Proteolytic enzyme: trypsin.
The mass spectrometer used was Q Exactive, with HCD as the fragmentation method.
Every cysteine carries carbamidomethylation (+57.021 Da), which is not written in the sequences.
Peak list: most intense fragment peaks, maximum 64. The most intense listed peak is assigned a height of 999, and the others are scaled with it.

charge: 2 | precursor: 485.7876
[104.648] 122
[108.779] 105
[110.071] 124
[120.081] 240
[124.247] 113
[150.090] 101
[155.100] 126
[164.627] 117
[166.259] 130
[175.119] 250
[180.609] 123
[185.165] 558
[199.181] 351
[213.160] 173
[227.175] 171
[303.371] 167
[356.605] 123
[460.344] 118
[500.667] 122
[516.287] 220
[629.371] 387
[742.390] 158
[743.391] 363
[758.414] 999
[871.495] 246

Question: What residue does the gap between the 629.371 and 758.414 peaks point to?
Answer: Here the gap is 129.043, a match for glutamate (E) with its residue mass of 129.043.

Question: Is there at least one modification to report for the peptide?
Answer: None to report.

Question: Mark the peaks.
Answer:
y1	175.119
y4	516.287
y5	629.371
y6	758.414
y7	871.495
b2	213.160
a2	185.165

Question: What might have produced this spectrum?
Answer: VLELNNLR
Probability: 99%

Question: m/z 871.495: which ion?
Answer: Ion y7 is the peak at m/z 871.495: the last 7 residues (LELNNLR), charge 1+.

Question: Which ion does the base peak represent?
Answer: The ion y6 gives the peak at m/z 758.414; it corresponds to the last 6 residues (ELNNLR), charge 1+.

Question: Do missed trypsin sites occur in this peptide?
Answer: It has none.

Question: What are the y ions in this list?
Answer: y1, y4, y5, y6 and y7.